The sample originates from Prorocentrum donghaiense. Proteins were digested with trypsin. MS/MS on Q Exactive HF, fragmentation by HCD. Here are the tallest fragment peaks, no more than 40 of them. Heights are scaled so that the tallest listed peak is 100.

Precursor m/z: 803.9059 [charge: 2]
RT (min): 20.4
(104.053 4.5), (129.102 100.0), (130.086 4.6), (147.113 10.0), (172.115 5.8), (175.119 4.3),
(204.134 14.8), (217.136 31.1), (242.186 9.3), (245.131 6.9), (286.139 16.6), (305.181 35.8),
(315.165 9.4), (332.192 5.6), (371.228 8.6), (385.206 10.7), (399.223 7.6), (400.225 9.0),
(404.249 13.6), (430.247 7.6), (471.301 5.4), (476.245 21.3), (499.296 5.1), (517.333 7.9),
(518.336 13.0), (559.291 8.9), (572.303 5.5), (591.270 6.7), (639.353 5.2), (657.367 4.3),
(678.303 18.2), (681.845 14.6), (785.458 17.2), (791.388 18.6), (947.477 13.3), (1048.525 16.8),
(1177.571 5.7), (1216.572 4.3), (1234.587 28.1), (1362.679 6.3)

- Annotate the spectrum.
  147.113 -> y1+ +K, 204.134 -> y2+ +G, 332.192 -> y3+ +Q, 476.245 -> y5+ +GS, 591.270 -> y6+ +D, 678.303 -> y7+ +S, 791.388 -> y8+ +L, 947.477 -> y10+ +GV, 1048.525 -> y11+ +T, 1177.571 -> y12+ +E, 1234.587 -> y13+ +G, 1362.679 -> y14+ +K, 681.845 -> y14++, 245.131 -> b2+ +ML, 430.247 -> b4+ +KG, 559.291 -> b5+ +E, 129.102 -> y1-H2O+, 130.086 -> y1-NH3+, 315.165 -> y3-NH3+, 1216.572 -> y13-H2O+, 217.136 -> a2+, 242.186 -> LK internal, 371.228 -> TGVL internal, 104.053 -> imm M

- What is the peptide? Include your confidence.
  - MLKGETGVLSDGSQGK, near certain, 99%